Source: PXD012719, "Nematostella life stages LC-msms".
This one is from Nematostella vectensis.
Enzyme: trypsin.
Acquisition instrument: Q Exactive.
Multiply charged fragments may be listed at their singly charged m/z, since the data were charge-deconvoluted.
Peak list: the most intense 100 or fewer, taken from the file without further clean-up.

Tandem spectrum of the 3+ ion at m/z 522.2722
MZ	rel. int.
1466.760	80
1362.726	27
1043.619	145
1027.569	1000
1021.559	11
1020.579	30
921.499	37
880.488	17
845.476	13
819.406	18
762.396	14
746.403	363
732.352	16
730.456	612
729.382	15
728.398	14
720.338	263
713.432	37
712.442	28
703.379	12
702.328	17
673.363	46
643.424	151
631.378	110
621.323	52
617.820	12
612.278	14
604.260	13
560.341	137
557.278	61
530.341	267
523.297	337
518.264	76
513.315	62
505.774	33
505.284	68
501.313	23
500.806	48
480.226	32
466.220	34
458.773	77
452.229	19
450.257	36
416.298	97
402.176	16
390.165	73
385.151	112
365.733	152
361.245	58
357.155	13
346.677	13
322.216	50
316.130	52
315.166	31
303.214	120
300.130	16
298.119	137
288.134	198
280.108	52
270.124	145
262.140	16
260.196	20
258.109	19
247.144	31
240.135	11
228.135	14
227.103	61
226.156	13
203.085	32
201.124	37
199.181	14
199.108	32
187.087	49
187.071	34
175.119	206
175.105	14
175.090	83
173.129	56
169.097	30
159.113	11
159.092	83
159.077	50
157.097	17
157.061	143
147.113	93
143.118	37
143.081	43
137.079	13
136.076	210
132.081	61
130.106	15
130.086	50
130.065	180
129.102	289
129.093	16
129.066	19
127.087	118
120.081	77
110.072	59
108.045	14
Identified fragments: 147.113 y1 | 260.196 y2 | 361.245 y3 | 560.341 y5 | 631.378 y6 | 746.403 y7 | 845.476 y8 | 617.820 y11^2 | 1362.726 y12 | 203.085 b2 | 557.278 b5 | 720.338 b6 | 819.406 b7 | 129.102 y1-H2O | 130.086 y1-NH3 | 728.398 y7-H2O | 729.382 y7-NH3 | 702.328 b6-H2O | 175.090 a2 | 258.109 internal DAA | 390.165 internal PEY | 518.264 internal KPEY | 604.260 internal PEYVD | 136.076 Imm-Y | 130.106 y1-H2O+i | 137.079 Imm-Y+i
First choice: AMKPEYVDAAQTLK
P(correct): 0.99
Backbone bonds with an ion: 10 of 13
From protein: Thioredoxin domain-containing protein (NEMVEDRAFT_v1g104241, A7S4E6)
Location: 275-288
Taxon: Nematostella vectensis
Precursor neutral mass: 1563.795 Da